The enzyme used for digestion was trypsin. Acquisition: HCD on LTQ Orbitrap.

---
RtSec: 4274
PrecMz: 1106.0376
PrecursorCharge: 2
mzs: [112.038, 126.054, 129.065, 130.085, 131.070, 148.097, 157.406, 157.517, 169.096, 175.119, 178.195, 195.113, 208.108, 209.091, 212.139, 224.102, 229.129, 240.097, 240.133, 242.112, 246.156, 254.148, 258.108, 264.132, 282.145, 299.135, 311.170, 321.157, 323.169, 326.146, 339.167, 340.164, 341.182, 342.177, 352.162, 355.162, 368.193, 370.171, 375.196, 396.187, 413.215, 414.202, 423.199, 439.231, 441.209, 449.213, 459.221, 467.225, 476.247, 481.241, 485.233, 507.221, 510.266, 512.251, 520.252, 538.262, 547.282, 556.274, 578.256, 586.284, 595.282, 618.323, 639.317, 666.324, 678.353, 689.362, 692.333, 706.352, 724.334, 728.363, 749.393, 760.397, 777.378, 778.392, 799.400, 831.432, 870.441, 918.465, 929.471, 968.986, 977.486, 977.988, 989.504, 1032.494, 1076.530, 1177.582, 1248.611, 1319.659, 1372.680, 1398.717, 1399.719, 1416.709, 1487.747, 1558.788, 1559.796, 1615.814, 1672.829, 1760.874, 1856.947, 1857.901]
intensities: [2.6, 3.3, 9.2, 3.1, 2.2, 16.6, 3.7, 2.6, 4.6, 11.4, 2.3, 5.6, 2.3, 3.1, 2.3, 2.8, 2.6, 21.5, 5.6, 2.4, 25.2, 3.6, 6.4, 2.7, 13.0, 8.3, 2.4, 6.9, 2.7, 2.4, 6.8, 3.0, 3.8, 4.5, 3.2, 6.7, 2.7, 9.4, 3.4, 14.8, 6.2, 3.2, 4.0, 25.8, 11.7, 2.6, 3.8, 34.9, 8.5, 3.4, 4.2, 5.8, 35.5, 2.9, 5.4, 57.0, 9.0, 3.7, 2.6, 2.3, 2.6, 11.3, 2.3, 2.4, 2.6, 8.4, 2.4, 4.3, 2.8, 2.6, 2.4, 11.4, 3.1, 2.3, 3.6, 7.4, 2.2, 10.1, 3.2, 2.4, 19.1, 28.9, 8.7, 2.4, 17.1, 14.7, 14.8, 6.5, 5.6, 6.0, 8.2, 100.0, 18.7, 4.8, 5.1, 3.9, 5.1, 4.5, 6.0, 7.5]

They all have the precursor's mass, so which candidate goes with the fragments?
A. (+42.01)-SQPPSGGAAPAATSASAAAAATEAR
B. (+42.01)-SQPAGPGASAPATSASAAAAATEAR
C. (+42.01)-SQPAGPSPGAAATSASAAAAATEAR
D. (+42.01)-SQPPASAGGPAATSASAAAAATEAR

Choose A, (+42.01)-SQPPSGGAAPAATSASAAAAATEAR.

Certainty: 0.99
Ions assigned: 129.065 int. GA | 169.096 int. AP | 175.119 y_1+ | 195.113 int. PP | 224.102 int. PSG-H2O | 229.129 y_2-NH3+ | 240.097 b_2-H2O+ | 240.133 int. AAP | 242.112 int. PSG | 246.156 y_2+ | 258.108 b_2+ | 282.145 int. PPS | 299.135 int. PSGG | 311.170 int. AAPA | 323.169 int. QPP | 339.167 int. PPSG | 341.182 int. PAAT | 355.162 b_3+ | 370.171 int. PSGGA | 375.196 y_3+ | 396.187 int. PPSGG | 441.209 int. PSGGAA | 459.221 y_4-NH3+ | 467.225 int. PPSGGA | 476.247 y_4+ | 547.282 y_5+ | 578.256 b_6-H2O+ | 618.323 y_6+ | 689.362 y_7+ | 724.334 b_8+ | 760.397 y_8+ | 799.400 y_19-H2O++ | 831.432 y_9+ | 918.465 y_10+ | 977.486 y_23++ | 977.988 y_23++ iso1 | 989.504 y_11+ | 1076.530 y_12+ | 1177.582 y_13+ | 1248.611 y_14+ | 1319.659 y_15+ | 1416.709 y_16+ | 1487.747 y_17+ | 1558.788 y_18+ | 1559.796 y_18+ iso1 | 1615.814 y_19+ | 1672.829 y_20+